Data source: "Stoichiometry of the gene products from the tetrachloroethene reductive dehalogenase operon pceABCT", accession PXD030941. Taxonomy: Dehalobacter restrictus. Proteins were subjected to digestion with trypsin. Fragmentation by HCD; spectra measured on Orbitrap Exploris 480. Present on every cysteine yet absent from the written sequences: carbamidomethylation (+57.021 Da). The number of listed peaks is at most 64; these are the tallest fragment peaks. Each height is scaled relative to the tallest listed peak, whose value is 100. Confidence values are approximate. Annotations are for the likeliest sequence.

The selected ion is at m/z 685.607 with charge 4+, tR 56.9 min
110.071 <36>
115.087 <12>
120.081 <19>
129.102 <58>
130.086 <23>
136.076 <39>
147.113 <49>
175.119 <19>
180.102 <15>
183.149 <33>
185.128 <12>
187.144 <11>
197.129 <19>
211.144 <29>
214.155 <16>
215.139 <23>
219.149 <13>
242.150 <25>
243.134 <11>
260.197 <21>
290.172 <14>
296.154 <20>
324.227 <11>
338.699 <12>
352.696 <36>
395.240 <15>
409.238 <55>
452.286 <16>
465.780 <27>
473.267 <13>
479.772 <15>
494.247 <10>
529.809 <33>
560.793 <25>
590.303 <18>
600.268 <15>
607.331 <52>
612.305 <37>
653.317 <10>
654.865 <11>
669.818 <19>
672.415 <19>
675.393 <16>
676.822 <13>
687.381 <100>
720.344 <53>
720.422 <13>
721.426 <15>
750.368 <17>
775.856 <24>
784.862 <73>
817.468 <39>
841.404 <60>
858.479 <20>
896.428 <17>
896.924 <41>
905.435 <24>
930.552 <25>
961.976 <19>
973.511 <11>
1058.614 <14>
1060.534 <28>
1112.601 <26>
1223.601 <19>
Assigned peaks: 147.11 [y1 +K]; 260.20 [y2 +I]; 672.42 [y5 +RQQ]; 858.48 [y7 +AD]; 973.51 [y8 +D]; 1060.53 [y9 +S]; 1223.60 [y10 +Y]; 612.31 [y10++]; 669.82 [y11++ +D]; 720.34 [y12++ +T]; 784.86 [y13++ +E]; 841.40 [y14++ +I]; 905.44 [y15++ +Q]; 961.98 [y16++ +L]; 494.25 [b4]; 607.33 [b5 +I]; 352.70 [b6++ +P]; 817.47 [b7 +L]; 409.24 [b7++]; 930.55 [b8 +L]; 465.78 [b8++]; 1058.61 [b9 +Q]; 529.81 [b9++]; 129.10 [y1-H2O]; 130.09 [y1-NH3]; 775.86 [y13-H2O++]; 896.43 [y15-H2O++]; 896.92 [y15-NH3++]; 590.30 [b5-NH3]; 183.15 [int. IP-CO]; 211.14 [int. IP]; 214.16 [int. LQ-CO]; 215.14 [int. IE-CO]; 242.15 [int. LQ]; 243.13 [int. IE]; 324.23 [int. IPL]; 452.29 [int. PLLQ]; 110.07 [immonium H]; 136.08 [immonium Y]
Likeliest peptide: KNHNIPLLQIETDYSDADRQQIK
Estimated confidence: near certain, 99%
Other possibilities: none in contention
Mods: none | Monoisotopic mass: 2738.3988 Da | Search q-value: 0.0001 | Protein: 2-hydroxyacyl-CoA dehydratase (GQ588_12615, A0A857DJ96) | Precursor neutral mass: 2738.399 Da | Order not shown by the fragments: K1-N4, A17-D18, R19-Q21